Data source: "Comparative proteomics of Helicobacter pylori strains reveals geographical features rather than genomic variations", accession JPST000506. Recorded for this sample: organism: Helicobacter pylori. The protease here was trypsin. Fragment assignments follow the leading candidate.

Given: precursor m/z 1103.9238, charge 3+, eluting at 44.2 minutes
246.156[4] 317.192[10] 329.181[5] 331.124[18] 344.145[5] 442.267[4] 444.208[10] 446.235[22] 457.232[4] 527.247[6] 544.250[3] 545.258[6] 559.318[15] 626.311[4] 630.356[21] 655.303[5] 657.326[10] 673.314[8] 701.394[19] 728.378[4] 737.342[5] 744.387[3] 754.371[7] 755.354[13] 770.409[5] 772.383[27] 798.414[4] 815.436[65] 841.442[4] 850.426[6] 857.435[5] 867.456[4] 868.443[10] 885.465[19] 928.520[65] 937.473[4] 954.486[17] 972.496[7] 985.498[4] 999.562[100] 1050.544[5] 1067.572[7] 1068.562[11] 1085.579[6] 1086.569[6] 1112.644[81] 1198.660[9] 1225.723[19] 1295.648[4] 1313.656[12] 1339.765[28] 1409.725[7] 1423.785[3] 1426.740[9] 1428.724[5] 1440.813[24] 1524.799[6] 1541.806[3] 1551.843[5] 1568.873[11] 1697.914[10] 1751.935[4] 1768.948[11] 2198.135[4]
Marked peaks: 246.16 = y2; 317.19 = y3; 446.24 = y4; 559.32 = y5; 630.36 = y6; 701.39 = y7; 815.44 = y8; 928.52 = y9; 999.56 = y10; 1112.64 = y11; 1225.72 = y12; 1339.77 = y13; 1440.81 = y14; 1568.87 = y15; 1697.91 = y16; 1768.95 = y17; 331.12 = b3; 444.21 = b4; 545.26 = b5; 673.31 = b6; 772.38 = b7; 885.47 = b8; 972.50 = b9; 1085.58 = b10; 1198.66 = b11; 1428.72 = b13; 1541.81 = b14; 798.41 = y8-NH3; 1423.79 = y14-NH3; 1551.84 = y15-NH3; 1751.94 = y17-NH3; 527.25 = b5-H2O; 655.30 = b6-H2O; 754.37 = b7-H2O; 755.35 = b7-NH3; 867.46 = b8-H2O; 868.44 = b8-NH3; 954.49 = b9-H2O; 1067.57 = b10-H2O; 1068.56 = b10-NH3; 744.39 = a7; 329.18 = int. TQV; 344.15 = int. IDD; 442.27 = int. ITQV; 457.23 = int. LIDD
Proposed sequence: SNEITQVISLIDDIAEQTNLLALNAAIEAAR - almost certain, 99%
Formula: C142H241N39O51; Calculated monoisotopic mass: 3308.7464 Da; Error: +1.0 ppm; Explained intensity: 87%